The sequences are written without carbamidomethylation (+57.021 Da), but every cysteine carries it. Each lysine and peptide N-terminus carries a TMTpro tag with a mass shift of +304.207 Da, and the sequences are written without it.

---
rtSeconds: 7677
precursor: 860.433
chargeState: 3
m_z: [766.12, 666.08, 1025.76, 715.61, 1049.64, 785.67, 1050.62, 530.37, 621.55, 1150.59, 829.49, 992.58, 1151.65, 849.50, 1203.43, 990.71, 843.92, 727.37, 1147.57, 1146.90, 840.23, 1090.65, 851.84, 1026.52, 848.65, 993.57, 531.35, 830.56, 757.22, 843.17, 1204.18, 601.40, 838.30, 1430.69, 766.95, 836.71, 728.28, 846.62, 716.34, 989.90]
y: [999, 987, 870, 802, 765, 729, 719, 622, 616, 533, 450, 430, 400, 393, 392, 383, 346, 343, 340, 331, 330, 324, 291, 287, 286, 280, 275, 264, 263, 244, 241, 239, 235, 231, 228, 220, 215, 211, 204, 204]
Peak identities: 530.37 y4, 601.40 y5, 829.49 y7, 992.58 y8, 1049.64 y9, 1150.59 y10, 727.37 b3, 666.08 b10++, 715.61 b11++, 766.12 b12++, 989.90 b16++, 1025.76 b17++, 1146.90 b19++, 1203.43 b20++, 531.35 y4 iso1, 830.56 y7 iso1, 993.57 y8 iso1, 1151.65 y10 iso1
Candidates: {"FCDPGGSSFAVTGYDLAEILR": "probable"}
Modifications: only the fixed ones
Elemental formula: C109[13C]7H176N26[15N]2O36S
Monoisotopic mass: 2578.2698 Da
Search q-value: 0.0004

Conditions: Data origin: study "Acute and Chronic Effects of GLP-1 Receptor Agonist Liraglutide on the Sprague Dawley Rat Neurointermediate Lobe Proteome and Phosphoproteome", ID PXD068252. The sample originates from Rattus norvegicus. Trypsin digestion, TMTpro 16-plex labelling, high pH reversed-phase fractionation (20 fractions), optional TiO2/FeNTA phosphopeptide enrichment, nano-LC-MS/MS on Orbitrap Fusion Lumos. Sample details: material: neurointermediate lobe of pituitary; strain: Sprague Dawley; fraction: 10. Digestion: trypsin. Precursors were fragmented using CID; instrument: Orbitrap Fusion Lumos. The fragment scans are low resolution (about ±0.5 m/z).